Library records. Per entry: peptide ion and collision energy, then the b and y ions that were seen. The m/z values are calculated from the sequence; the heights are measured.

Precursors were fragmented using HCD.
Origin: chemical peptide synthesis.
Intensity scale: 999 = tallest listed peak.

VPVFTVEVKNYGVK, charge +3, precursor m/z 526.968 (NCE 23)
1. 197.128 294 [b2]
2. 404.240 235 [y7^2+]
3. 568.819 117 [y10^2+]
4. 642.353 470 [y11^2+]
5. 691.888 822 [y12^2+]
6. 740.414 999 [y13^2+]

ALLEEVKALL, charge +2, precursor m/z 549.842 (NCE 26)
1. 132.102 320 [y1]
2. 185.128 879 [b2]
3. 245.186 140 [y2]
4. 298.213 320 [b3]
5. 316.223 10 [y3]
6. 392.234 80 [b7^2+]
7. 427.255 120 [b4]
8. 427.753 80 [b8^2+]
9. 444.318 230 [y4]
10. 457.781 659 [y8^2+]
11. 484.295 40 [b9^2+]
12. 514.324 60 [y9^2+]
13. 543.386 270 [y5]
14. 556.298 90 [b5]
15. 655.366 110 [b6]
16. 672.429 689 [y6]
17. 783.461 430 [b7]
18. 801.472 999 [y7]
19. 854.498 619 [b8]
20. 914.556 909 [y8]
21. 967.582 390 [b9]
22. 1027.640 20 [y9]

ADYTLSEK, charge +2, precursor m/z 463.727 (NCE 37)
1. 147.113 410 [y1]
2. 187.071 303 [b2]
3. 276.155 268 [y2]
4. 363.187 999 [y3]
5. 476.271 464 [y4]
6. 577.319 535 [y5]
7. 740.383 268 [y6]
8. 855.409 107 [y7]

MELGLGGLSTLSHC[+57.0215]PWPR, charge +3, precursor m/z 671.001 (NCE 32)
1. 175.119 170 [y1]
2. 261.090 839 [b2]
3. 272.172 210 [y2]
4. 374.174 70 [b3]
5. 431.196 40 [b4]
6. 555.304 430 [y4]
7. 577.282 80 [y9^2+]
8. 620.798 180 [y10^2+]
9. 705.851 200 [y12^2+]
10. 715.334 340 [y5]
11. 734.362 919 [y13^2+]
12. 790.904 330 [y14^2+]
13. 819.414 999 [y15^2+]
14. 852.393 360 [y6]
15. 875.956 599 [y16^2+]
16. 939.425 549 [y7]
17. 1052.509 270 [y8]
18. 1153.557 250 [y9]
19. 1240.589 480 [y10]

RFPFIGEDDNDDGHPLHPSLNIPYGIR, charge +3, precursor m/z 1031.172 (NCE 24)
1. 175.119 61 [y1]
2. 605.341 102 [y5]
3. 633.851 122 [y11^2+]
4. 738.920 612 [y13^2+]
5. 807.449 61 [y14^2+]
6. 808.342 367 [b14^2+]
7. 832.468 20 [y7]
8. 835.960 530 [y15^2+]
9. 847.446 41 [b7]
10. 856.869 41 [b15^2+]
11. 893.473 224 [y16^2+]
12. 913.411 347 [b16^2+]
13. 962.473 61 [b8]
14. 981.940 999 [b17^2+]
15. 1008.008 122 [y18^2+]
16. 1032.584 41 [y9]
17. 1065.522 143 [y19^2+]
18. 1077.500 122 [b9]
19. 1123.035 41 [y20^2+]
20. 1129.636 795 [y10]
21. 1130.525 20 [b20^2+]
22. 1187.557 20 [y21^2+]
23. 1244.088 82 [b22^2+]
24. 1266.695 122 [y11]
25. 1306.570 102 [b11]
26. 1421.597 143 [b12]
27. 1459.199 41 [b26^2+]
28. 1468.204 20 [y26^2+]
29. 1476.832 143 [y13]
30. 1478.618 41 [b13]
31. 1615.677 184 [b14]

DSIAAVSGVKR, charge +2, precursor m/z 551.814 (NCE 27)
1. 175.119 90 [y1]
2. 203.066 110 [b2]
3. 303.214 40 [y2]
4. 316.150 330 [b3]
5. 323.206 20 [y6^2+]
6. 358.724 110 [y7^2+]
7. 387.187 320 [b4]
8. 394.243 420 [y8^2+]
9. 402.282 20 [y3]
10. 450.785 340 [y9^2+]
11. 458.225 220 [b5]
12. 459.304 210 [y4]
13. 494.301 180 [y10^2+]
14. 546.336 709 [y5]
15. 557.293 80 [b6]
16. 644.325 30 [b7]
17. 645.404 599 [y6]
18. 701.346 10 [b8]
19. 716.441 829 [y7]
20. 787.478 999 [y8]
21. 800.415 20 [b9]
22. 900.562 60 [y9]

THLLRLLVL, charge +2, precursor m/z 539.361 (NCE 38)
1. 132.102 80 [y1]
2. 231.170 70 [y2]
3. 239.114 659 [b2]
4. 311.195 230 [b5^2+]
5. 352.198 140 [b3]
6. 367.737 190 [b6^2+]
7. 424.279 90 [b7^2+]
8. 473.813 20 [b8^2+]
9. 488.837 70 [y8^2+]
10. 613.440 120 [y5]
11. 621.383 90 [b5]
12. 726.524 539 [y6]
13. 734.467 120 [b6]
14. 839.608 999 [y7]
15. 847.551 160 [b7]
16. 946.620 30 [b8]
17. 976.667 30 [y8]